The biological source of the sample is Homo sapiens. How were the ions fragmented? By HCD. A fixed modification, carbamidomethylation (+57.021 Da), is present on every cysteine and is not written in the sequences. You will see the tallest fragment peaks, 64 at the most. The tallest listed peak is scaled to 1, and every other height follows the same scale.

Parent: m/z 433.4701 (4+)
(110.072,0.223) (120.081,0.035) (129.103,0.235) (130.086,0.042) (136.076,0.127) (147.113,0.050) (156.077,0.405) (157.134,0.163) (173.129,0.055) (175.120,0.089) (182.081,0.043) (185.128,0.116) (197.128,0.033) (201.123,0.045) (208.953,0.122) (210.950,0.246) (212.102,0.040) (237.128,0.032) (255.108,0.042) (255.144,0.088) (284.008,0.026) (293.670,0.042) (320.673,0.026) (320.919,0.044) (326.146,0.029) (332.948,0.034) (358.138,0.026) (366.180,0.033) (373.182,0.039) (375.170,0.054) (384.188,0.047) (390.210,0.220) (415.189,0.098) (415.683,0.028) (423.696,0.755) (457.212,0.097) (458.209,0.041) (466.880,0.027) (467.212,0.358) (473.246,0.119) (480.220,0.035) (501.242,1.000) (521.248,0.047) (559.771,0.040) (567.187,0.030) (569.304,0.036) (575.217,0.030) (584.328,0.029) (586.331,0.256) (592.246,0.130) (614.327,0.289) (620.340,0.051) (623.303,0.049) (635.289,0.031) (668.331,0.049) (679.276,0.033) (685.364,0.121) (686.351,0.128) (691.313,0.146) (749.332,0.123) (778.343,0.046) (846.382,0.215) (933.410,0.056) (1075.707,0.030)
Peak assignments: 110.072 imm. H, 156.077 y1, 157.134 int(IA-CO), 173.129 int(LS-CO), 185.128 int(IA), 201.123 int(LS), 212.102 int(PN), 255.108 b2-NH3, 255.144 y2, 326.146 int(PNN), 366.180 y3-H2O, 373.182 b3, 375.170 y6++, 384.188 y3, 423.696 y7++, 458.209 y8-H2O++, 467.212 y8++, 473.246 a4, 480.220 int(NHEV), 501.242 b4, 521.248 y4, 586.331 a5, 592.246 int(PNNHE), 614.327 b5, 635.289 y5, 668.331 b6-NH3, 685.364 b6, 691.313 int(PNNHEV), 749.332 y6, 846.382 y7, 933.410 y8
Possible peptides: {"DRTQIALSPNNHEVH": "99%"}
Mods: none
Molecular formula: C72H115N25O25
Calculated mass: 1729.8496 Da
Share of listed intensity explained: 70%
From protein: Actin-related protein 2/3 complex subunit 1A (ARPC1A, Q92747)
Organism: Homo sapiens
Observed mass: 1729.851 Da
Order taken from the database: D1-T3